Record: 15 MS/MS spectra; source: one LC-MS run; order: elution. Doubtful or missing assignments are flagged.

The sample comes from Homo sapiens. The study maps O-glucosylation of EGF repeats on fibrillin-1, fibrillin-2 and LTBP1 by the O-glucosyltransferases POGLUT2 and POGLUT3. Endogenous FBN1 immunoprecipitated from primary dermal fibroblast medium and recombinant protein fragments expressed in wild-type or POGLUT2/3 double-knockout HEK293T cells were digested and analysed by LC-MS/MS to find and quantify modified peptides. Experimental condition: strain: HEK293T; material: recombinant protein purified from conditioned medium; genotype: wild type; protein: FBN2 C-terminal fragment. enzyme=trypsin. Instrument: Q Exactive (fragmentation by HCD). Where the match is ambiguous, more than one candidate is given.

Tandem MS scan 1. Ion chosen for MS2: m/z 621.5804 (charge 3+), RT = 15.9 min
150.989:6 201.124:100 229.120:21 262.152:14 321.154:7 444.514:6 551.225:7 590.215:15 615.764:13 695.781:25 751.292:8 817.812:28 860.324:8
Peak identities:
a2 201.124
y13^2+ 817.812
y11^2+ 695.781
b2 229.120
y2 262.152
y10^2+ 615.764
y12-H2O^2+ 751.292
y6 860.324
y4 551.225
Peptide: DLDEC[Carbamidomethyl]AEGLH[Carbamidomethyl]DC[Carbamidomethyl]ESR
Confidence: very weak
Also possible: none found
Neutral mass: 1861.719 Da

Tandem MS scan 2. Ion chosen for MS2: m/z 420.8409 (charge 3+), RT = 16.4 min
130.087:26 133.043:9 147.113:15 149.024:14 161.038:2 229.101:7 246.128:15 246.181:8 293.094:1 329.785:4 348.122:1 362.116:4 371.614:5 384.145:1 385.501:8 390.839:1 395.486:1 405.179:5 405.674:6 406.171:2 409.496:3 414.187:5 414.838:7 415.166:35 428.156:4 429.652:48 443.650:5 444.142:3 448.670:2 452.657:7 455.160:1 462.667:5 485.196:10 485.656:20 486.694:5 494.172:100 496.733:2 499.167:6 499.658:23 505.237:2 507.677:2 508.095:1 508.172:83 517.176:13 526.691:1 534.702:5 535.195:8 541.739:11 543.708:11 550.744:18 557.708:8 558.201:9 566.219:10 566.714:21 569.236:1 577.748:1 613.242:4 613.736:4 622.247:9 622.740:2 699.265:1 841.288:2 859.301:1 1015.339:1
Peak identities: -
Peptide: no peptide assigned
Neutral mass: 1259.501 Da

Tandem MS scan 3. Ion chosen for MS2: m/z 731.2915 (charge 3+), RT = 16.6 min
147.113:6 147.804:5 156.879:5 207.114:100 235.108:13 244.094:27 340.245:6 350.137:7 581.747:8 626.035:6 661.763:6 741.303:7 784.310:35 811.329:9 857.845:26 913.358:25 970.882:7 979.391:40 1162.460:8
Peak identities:
a2 207.114
y17^2+ 979.391
y14^2+ 784.310
int DQ 244.094
y15^2+ 857.845
y16-NH3^2+ 913.358
b2 235.108
y7 811.329
y10^2+ 581.747
b3 350.137
y1 147.113
y11^2+ 661.763
Peptide: SFDQFSSAC[Carbamidomethyl]HDVNEC[Carbamidomethyl]SSSK
Confidence: strong
Also possible: none found
Molecular formula: C88H130N26O36S2
Intensity explained: 87%
Protein: Fibrillin-2 (FBN2, P35556)
Neutral mass: 2190.853 Da

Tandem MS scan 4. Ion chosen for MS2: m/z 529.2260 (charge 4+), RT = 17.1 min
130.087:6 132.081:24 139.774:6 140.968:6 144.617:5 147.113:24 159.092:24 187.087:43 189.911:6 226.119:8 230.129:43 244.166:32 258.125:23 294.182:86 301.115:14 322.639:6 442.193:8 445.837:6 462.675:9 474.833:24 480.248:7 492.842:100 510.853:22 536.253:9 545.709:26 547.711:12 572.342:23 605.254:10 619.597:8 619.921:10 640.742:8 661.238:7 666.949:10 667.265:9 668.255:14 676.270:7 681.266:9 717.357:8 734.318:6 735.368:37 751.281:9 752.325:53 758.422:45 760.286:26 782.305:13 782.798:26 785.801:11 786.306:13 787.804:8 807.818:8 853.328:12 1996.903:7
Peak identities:
y2 294.182
a2 230.129
y7 735.368
y1 147.113
imm W 159.092
b2 258.125
b11-H2O^2+ 681.266
b7^2+ 462.675
y16^3+ 619.597
y14^2+ 807.818
y7-H2O 717.357
int PGTAD 442.193
y4 480.248
y1-NH3 130.087
Peptide: AWNKPC[Carbamidomethyl]EPC[Carbamidomethyl]PTPGTADFK + a calcium ion in place of two protons (+37.947 Da) (site open)
Confidence: weak
Also possible: none found
Neutral mass: 2112.875 Da

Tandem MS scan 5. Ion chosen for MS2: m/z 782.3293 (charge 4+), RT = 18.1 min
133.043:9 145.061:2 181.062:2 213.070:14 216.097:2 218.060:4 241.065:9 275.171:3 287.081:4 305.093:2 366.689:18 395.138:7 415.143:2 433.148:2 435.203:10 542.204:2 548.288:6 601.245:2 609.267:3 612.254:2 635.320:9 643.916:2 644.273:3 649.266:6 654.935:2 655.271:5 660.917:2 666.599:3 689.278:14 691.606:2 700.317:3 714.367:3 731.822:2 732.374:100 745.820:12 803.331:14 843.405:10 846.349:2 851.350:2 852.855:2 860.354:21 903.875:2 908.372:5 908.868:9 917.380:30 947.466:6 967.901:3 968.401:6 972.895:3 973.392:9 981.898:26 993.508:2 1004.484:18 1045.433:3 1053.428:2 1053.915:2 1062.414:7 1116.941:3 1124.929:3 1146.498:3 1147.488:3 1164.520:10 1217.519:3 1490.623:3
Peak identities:
y7 732.374
b16^2+ 917.380
b17^2+ 981.898
b15^2+ 860.354
y7^2+ 366.689
y10 1004.484
b14^2+ 803.331
a2 213.070
b12^2+ 689.278
b13^2+ 745.820
y8-NH3 843.405
y4 435.203
y11 1164.520
b17-NH3^2+ 973.392
b16-NH3^2+ 908.868
imm C(cam) 133.043
y6 635.320
b2 241.065
b4 395.138
y9 947.466
y5 548.288
b17^3+ isotope 655.271
b8 908.372
int C[Carbamidomethyl]G 218.060
int C[Carbamidomethyl]GS-H2O 287.081
b20-H2O^2+ 1124.929
b11^2+ 609.267
b9 1045.433
b13 1490.623
b11 1217.519
b17-H2O^2+ 972.895
y11-NH3 1147.488
y7-H2O 714.367
y3 275.171
b17^3+ 654.935
b5 542.204
int SQ 216.097
int GS 145.061
int C[Carbamidomethyl]GSQ 433.148
int C[Carbamidomethyl]GS 305.093
b15-H2O^2+ 851.350
Peptide: C[Pyro-carbamidomethyl]PPGFTQHHTAC[Carbamidomethyl]IDNNEC[Carbamidomethyl]GSQPSLC[Carbamidomethyl]GAK
Confidence: moderate
Also possible: none found
Neutral mass: 3125.288 Da

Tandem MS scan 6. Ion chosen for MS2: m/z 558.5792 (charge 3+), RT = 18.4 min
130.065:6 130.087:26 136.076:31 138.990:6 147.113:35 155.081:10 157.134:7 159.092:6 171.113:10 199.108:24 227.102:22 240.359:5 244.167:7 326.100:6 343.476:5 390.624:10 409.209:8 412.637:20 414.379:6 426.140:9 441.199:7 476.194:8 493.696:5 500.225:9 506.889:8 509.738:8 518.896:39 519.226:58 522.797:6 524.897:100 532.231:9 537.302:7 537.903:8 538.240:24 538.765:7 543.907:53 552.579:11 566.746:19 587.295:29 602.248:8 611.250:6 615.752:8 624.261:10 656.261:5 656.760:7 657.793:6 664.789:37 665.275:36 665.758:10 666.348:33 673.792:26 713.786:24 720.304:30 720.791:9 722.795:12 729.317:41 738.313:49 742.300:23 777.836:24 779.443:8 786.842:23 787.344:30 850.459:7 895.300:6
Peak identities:
y13^3+ 524.897
y12^2+ 738.313
y12-H2O^2+ 729.317
y11-H2O^2+ 664.789
y11-NH3^2+ 665.275
y1 147.113
y5 666.348
y13^2+ isotope 787.344
y1-NH3 130.087
y11^2+ 673.792
y13-H2O^2+ 777.836
b2 199.108
y13^2+ 786.842
y9^2+ 566.746
precursor-H2O^3+ 552.579
y10^2+ 624.261
a2 171.113
y10-NH3^2+ 615.752
y3 409.209
y4 537.302
int PEVD 441.199
b8 895.300
Peptide: TPEVDDEALEKFDK plus a calcium ion in place of two protons (+37.947 Da), site not determined
Confidence: strong
Also possible: none found
Protein: Beta-lactoglobulin (LGB, P02754)
Neutral mass: 1672.716 Da

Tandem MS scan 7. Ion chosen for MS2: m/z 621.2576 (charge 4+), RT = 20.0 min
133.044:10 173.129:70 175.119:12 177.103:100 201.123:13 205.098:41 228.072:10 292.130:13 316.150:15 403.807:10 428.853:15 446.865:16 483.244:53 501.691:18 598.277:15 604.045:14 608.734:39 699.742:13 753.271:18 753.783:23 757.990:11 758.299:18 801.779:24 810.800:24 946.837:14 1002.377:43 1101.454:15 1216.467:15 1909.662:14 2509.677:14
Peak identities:
a2 177.103
int SL-CO 173.129
y4 483.244
y8 1002.377
b2 205.098
y10^2+ 608.734
y13-NH3^2+ 801.779
y8^2+ 501.691
y12^2+ 753.271
y6 758.299
y10 1216.467
y9 1101.454
int SLD 316.150
y5 598.277
b3 292.130
int SL 201.123
y1 175.119
imm C(cam) 133.044
Peptide: GFSLDATGLNC[Carbamidomethyl]EDVDEC[Carbamidomethyl]DGNHR picked at isotope +1
Confidence: moderate
Also possible: GFSLDATGLN[Deamidated]C[Carbamidomethyl]EDVDEC[Carbamidomethyl]DGNHR [very weak]
A deamidated peptide is hard to tell from a heavier isotope of the unmodified one.
Protein: Fibrillin-2 (FBN2, P35556)
Neutral mass: 2481.001 Da (M+1 peak)

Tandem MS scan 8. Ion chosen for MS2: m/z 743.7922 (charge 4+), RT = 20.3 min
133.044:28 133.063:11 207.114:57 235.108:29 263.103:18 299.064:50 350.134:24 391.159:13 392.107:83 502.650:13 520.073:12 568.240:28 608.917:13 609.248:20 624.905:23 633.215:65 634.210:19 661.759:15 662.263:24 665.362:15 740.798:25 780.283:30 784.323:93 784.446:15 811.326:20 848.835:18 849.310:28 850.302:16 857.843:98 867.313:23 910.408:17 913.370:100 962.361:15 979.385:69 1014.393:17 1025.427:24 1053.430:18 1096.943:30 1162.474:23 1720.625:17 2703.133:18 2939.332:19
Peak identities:
y16-NH3^2+ 913.370
y15^2+ 857.843
y14^2+ 784.323
b3 392.107
y17^2+ 979.385
b6 633.215
int FS-CO 207.114
b7 780.283
int FS 235.108
b8-H2O 849.310
y5 568.240
a1 133.044
y13^2+ 740.798
y9 1025.427
y11^2+ isotope 662.263
int SFD 350.134
y10 1162.474
b8 867.313
y7 811.326
int FD 263.103
y15-H2O^2+ 848.835
y8 910.408
b9 1014.393
y11^2+ 661.759
Peptide: C[Carbamidomethyl]AC[Carbamidomethyl]PSGFSFDQFSSAC[Carbamidomethyl]HDVNEC[Carbamidomethyl]SSSK picked at isotope +1
Confidence: very strong
Also possible: none found
Molecular formula: C120H175N35O46S4
Intensity explained: 74%
Protein: Fibrillin-2 (FBN2, P35556)
Neutral mass: 2971.140 Da (M+1 peak)

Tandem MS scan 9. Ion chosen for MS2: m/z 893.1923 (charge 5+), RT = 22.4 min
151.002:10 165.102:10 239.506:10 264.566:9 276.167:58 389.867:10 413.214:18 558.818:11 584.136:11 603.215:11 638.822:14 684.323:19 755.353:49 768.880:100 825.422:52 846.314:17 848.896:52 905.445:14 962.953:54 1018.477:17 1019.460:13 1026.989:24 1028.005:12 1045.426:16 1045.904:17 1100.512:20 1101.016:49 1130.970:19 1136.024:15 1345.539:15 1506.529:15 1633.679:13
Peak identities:
y14^2+ 768.880
y2 276.167
y17^2+ 962.953
y15^2+ 848.896
y7 825.422
y19^2+ isotope 1101.016
y18^2+ 1026.989
y19^2+ 1100.512
int PKDDEV 684.323
y7^2+ 413.214
y18-NH3^2+ 1018.477
b8 846.314
y20^2+ 1136.024
y12^2+ 638.822
y16^2+ 905.445
Peptide: MP[Oxidation]GEGWGDPC[Carbamidomethyl]ELC[Carbamidomethyl]PKDDEVAFQDLC[Carbamidomethyl]PYGHGTVPSLHDTR picked at isotope +3
Confidence: weak
Also possible: M[Oxidation]PGEGWGDPC[Carbamidomethyl]ELC[Carbamidomethyl]PKDDEVAFQDLC[Carbamidomethyl]PYGHGTVPSLHDTR picked at isotope +3 [very weak]; MPGEGW[Oxidation]GDPC[Carbamidomethyl]ELC[Carbamidomethyl]PKDDEVAFQDLC[Carbamidomethyl]PYGHGTVPSLHDTR picked at isotope +3 [very weak]
The peaks do not settle the modification site.
Protein: Fibrillin-2 (FBN2, P35556)
Neutral mass: 4460.925 Da (M+3 peak)

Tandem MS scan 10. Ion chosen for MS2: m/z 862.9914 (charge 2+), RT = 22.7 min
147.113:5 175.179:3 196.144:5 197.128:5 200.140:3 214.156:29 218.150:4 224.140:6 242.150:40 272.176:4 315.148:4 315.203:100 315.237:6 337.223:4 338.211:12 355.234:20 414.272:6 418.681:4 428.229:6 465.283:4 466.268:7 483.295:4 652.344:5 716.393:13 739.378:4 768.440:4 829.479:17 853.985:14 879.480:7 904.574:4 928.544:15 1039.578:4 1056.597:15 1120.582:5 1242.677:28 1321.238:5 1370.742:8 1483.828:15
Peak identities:
y3 315.203
b2 242.150
a2 214.156
y11 1242.677
b3 355.234
y8 829.479
y9 928.544
y10 1056.597
y13 1483.828
precursor-H2O^2+ 853.985
y7 716.393
b3-NH3 338.211
y12 1370.742
b4-NH3 466.268
b7-NH3 879.480
b2-H2O 224.140
y4 414.272
int LQW 428.229
b5-NH3 652.344
y1 147.113
int VP 197.128
y10-NH3 1039.578
b4 483.295
y2 218.150
b4-H2O 465.283
int QW 315.148
b3-H2O 337.223
y2-H2O 200.140
Peptide: QILQWQVLSNTVPAK
Confidence: very strong
Also possible: none found
Molecular formula: C79H129N21O22
Intensity explained: 90%
Protein: Kappa-casein (CSN3, P02668)
Neutral mass: 1723.968 Da

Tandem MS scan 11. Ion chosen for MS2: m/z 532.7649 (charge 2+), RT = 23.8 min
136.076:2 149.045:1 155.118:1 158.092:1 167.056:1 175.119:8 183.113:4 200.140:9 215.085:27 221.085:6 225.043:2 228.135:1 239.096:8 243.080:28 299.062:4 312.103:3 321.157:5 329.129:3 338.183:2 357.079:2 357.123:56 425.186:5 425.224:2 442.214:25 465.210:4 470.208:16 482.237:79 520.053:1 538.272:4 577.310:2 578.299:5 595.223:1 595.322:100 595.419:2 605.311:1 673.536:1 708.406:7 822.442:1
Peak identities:
y5 595.322
y4 482.237
b3 357.123
b2 243.080
a2 215.085
a4 442.214
b4 470.208
int NI-CO 200.140
y1 175.119
y6 708.406
y2-NH3 321.157
y5-NH3 578.299
y4-NH3 465.210
a3 329.129
imm Y 136.076
y2 338.183
y5-H2O 577.310
y7 822.442
int NI 228.135
y1-NH3 158.092
Peptide: C[Pyro-carbamidomethyl]VNIIGSYR
Confidence: moderate
Also possible: none found
Neutral mass: 1063.515 Da

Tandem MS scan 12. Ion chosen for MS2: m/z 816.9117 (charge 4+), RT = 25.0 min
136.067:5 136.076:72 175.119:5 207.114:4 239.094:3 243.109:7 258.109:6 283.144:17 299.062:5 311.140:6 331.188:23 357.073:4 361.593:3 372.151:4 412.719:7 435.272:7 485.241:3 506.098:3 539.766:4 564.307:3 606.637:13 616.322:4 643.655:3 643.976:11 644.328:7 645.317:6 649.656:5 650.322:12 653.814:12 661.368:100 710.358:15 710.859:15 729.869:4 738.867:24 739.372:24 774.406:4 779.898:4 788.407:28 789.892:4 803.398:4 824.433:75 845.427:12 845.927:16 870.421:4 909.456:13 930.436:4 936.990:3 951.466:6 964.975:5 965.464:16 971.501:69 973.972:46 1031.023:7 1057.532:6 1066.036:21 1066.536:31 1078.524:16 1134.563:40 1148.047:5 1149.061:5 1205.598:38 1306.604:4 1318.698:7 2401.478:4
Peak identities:
y5 661.368
y6 824.433
imm Y 136.076
y7 971.501
b17^2+ 973.972
y8 1134.563
y9 1205.598
b19^2+ isotope 1066.536
b14^2+ 788.407
b13^2+ isotope 739.372
b13^2+ 738.867
y5^2+ 331.188
b19^2+ 1066.036
b5^2+ 283.144
b17-NH3^2+ 965.464
b9 1078.524
b15^2+ isotope 845.927
b12^2+ isotope 710.859
b12^2+ 710.358
b16^2+ 909.456
b16^3+ 606.637
b15^2+ 845.427
b11^2+ 653.814
y3 435.272
int NQ 243.109
y10 1318.698
y6^2+ 412.719
int YF 311.140
b19-NH3^2+ 1057.532
int QE 258.109
b17-H2O^2+ 964.975
y1 175.119
b17^3+ 649.656
b14-NH3^2+ 779.898
b9^2+ 539.766
b13-H2O^2+ 729.869
int NQE 372.151
Peptide: EGIH[Carbamidomethyl]AQQKEPMIGVNQELAYFYPELFR
Confidence: very weak
Also possible: EGIHAQQK[Carbamidomethyl]EPMIGVNQELAYFYPELFR [very weak]; [Carbamidomethyl]-EGIHAQQKEPMIGVNQELAYFYPELFR [very weak]; E[Carbamidomethyl]GIHAQQKEPMIGVNQELAYFYPELFR [very weak]
The peaks do not settle the modification site.
Neutral mass: 3263.618 Da

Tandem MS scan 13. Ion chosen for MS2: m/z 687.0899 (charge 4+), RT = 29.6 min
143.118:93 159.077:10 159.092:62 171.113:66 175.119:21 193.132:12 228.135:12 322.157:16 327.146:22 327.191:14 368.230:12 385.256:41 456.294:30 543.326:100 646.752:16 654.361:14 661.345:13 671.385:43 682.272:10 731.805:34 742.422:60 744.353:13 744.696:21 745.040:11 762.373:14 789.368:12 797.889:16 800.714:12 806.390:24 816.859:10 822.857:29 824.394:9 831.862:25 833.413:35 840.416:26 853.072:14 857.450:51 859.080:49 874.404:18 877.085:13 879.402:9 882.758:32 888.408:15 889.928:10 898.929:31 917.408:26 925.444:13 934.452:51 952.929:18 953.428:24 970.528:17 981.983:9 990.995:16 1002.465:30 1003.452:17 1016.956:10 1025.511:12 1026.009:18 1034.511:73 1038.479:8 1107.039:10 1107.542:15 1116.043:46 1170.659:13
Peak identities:
y5 543.326
a2 143.118
y20^2+ 1034.511
b2 171.113
imm W 159.092
y7 742.422
y18^2+ 934.452
y8 857.450
y21^2+ 1116.043
y6 671.385
y3 385.256
y16^2+ 833.413
y17^2+ 898.929
y4 456.294
y8-NH3 840.416
y1 175.119
y20-NH3^2+ 1026.009
y9 970.528
y15^2+ 797.889
y19^2+ 990.995
y21-NH3^2+ 1107.542
y6-NH3 654.361
y6-H2O^2+ 327.191
y14^2+ 762.373
y18-H2O^2+ 925.444
y11 1170.659
y3^2+ 193.132
y20-H2O^2+ 1025.511
b3 228.135
y3-NH3 368.230
y17-H2O^2+ 889.928
int GT 159.077
y21-H2O^2+ 1107.039
y19-H2O^2+ 981.983
Peptide: VAGTWYSLAMAASDISLLDAQSAPLR, carrying a potassium ion in place of a proton (+37.956 Da) at an undetermined site
Confidence: strong
Also possible: none found
Protein: Beta-lactoglobulin (LGB, P02754)
Neutral mass: 2744.330 Da

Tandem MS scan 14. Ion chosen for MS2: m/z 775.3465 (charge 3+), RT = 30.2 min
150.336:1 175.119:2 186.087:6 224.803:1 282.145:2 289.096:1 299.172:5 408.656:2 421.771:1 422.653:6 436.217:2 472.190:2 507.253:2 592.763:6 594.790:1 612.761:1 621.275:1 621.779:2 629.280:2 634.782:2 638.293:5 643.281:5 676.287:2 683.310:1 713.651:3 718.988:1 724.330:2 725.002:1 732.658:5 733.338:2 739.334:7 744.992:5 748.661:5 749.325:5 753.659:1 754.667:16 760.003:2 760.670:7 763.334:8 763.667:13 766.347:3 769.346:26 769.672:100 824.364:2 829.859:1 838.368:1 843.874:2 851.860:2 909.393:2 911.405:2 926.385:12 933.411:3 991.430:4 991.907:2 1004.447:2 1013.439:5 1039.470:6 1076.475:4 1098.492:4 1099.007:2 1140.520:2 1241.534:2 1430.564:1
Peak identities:
precursor-NH3^3+ 769.672
precursor-H2O^3+ 769.346
y8 926.385
b2 186.087
y9 1039.470
y17^2+ 1013.439
b3 299.172
y6 638.293
y19^3+ 732.658
y7-NH3 749.325
y19^2+ 1098.492
y7 766.347
y16^2+ 933.411
y18^3+ 713.651
y10 1140.520
y5 507.253
y14^2+ 824.364
b3-NH3 282.145
y4 436.217
y1 175.119
y6-NH3 621.275
int C[Carbamidomethyl]Q 289.096
Peptide: QGLC[Carbamidomethyl]FAEVLQTIC[Carbamidomethyl]QMASSSR with a calcium ion in place of two protons (+37.947 Da); the site is not settled
Confidence: strong
Also possible: none found
Protein: Fibrillin-2 (FBN2, P35556)
Neutral mass: 2323.018 Da

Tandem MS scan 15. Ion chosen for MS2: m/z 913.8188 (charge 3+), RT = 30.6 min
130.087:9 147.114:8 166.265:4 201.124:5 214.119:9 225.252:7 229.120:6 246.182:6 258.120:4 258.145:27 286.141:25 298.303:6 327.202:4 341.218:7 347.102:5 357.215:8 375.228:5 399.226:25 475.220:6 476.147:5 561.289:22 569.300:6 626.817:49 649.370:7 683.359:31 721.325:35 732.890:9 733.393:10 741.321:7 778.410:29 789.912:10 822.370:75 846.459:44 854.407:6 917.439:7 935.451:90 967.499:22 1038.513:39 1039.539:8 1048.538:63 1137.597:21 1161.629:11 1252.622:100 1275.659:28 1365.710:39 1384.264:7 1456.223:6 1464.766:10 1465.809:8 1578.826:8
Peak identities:
b10 1252.622
y8 935.451
y7 822.370
y9 1048.538
b10^2+ 626.817
b14^2+ 846.459
b11 1365.710
y6 721.325
b11^2+ 683.359
b6 778.410
y11 1275.659
a2 258.145
b2 286.141
b3 399.226
y5 561.289
b9 1137.597
y10 1161.629
b12^2+ isotope 733.393
b12 1464.766
b13^2+ 789.912
int VN 214.119
b12^2+ 732.890
y1-NH3 130.087
y1 147.114
y3-H2O 357.215
b13 1578.826
int NLL 341.218
y8-H2O 917.439
b5 649.370
y2 246.182
b9^2+ 569.300
int PYVD 475.220
int DL 229.120
y3 375.228
int C[Carbamidomethyl]GEE 476.147
int DL-CO 201.124
int C[Carbamidomethyl]GE 347.102
int LVN 327.202
Peptide: D[Carbamidomethyl]LLLHEPYVDLVNLLLTC[Carbamidomethyl]GEEVK
Confidence: very weak
Also possible: [Carbamidomethyl]-DLLLHEPYVDLVNLLLTC[Carbamidomethyl]GEEVK [very weak]
The peaks do not settle the modification site.
Neutral mass: 2738.435 Da